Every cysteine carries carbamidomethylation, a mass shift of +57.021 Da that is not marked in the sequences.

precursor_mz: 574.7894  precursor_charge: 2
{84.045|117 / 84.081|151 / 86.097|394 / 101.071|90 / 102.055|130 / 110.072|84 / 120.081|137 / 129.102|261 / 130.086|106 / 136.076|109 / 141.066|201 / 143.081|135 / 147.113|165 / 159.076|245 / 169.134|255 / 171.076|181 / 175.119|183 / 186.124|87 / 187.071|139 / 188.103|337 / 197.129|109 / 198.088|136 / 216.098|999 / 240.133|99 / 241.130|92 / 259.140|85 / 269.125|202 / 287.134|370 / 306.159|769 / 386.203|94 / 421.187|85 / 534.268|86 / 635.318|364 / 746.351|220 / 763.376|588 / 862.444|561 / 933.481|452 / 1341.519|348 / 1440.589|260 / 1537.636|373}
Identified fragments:
  84.045 Q-NH3 immonium
  86.097 L/I immonium
  101.071 Q immonium
  175.119 y1
  188.103 a2
  198.088 b2-H2O
  216.098 b2
  259.140 a3
  269.125 b3-H2O
  287.134 b3
  306.159 y2
  386.203 b4
  421.187 y3
  534.268 y4
  635.318 y5
  746.351 y6-NH3
  763.376 y6
  862.444 y7
  933.481 y8
Top hit: NTAVQTIDMR (very high, 99%)
Modified residues: none; Molecular formula: C46H81N15O17S; Theoretical neutral mass: 1147.5656 Da; Precursor mass error: -1.1 ppm; Intensity explained: 63%; Observed mass: 1147.564 Da; Residues whose order the peaks leave open: N1-T2

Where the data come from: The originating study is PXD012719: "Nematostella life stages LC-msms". Organism(s): Nematostella vectensis. Enzyme used for proteolysis: trypsin. Measured on Q Exactive. The peak lists were processed by MaxQuant, which moves fragments of known charge to their 1+ m/z.